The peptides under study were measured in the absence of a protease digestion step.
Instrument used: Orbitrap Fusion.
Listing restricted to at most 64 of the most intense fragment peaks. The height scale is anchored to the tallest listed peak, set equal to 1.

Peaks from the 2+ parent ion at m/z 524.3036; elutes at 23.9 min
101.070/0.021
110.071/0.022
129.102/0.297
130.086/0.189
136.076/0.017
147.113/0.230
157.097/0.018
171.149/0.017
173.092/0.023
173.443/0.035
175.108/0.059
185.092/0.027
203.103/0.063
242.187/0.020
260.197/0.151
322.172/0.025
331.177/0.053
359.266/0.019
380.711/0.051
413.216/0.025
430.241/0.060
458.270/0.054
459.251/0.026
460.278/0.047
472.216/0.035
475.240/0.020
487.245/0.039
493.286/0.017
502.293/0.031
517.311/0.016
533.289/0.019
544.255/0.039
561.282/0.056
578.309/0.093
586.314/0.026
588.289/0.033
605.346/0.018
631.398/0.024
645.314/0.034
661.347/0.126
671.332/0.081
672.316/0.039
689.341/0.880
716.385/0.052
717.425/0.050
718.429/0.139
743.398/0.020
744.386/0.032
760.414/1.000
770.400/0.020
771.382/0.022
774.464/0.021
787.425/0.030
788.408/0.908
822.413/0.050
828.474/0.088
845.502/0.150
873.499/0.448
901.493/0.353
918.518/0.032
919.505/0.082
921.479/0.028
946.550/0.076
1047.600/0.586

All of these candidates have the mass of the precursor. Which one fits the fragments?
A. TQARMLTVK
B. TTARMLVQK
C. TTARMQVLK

Pick C, TTARMQVLK. The number of matched b and y ions is 4 for A, 8 for B and 12 for C.

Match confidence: 99%
Peak labels: 147.11 [y1], 260.20 [y2], 359.27 [y3], 774.46 [y6], 845.50 [y7], 946.55 [y8], 203.10 [b2], 430.24 [b4], 561.28 [b5], 689.34 [b6], 788.41 [b7], 901.49 [b8], 129.10 [y1-H2O], 130.09 [y1-NH3], 242.19 [y2-H2O], 828.47 [y7-NH3], 185.09 [b2-H2O], 413.22 [b4-NH3], 544.26 [b5-NH3], 671.33 [b6-H2O], 672.32 [b6-NH3], 770.40 [b7-H2O], 771.38 [b7-NH3], 175.11 [a2], 533.29 [a5], 661.35 [a6], 760.41 [a7], 873.50 [a8], 1047.60 [parent], 173.09 [internal TA], 487.25 [internal ARMQ], 101.07 [imm Q]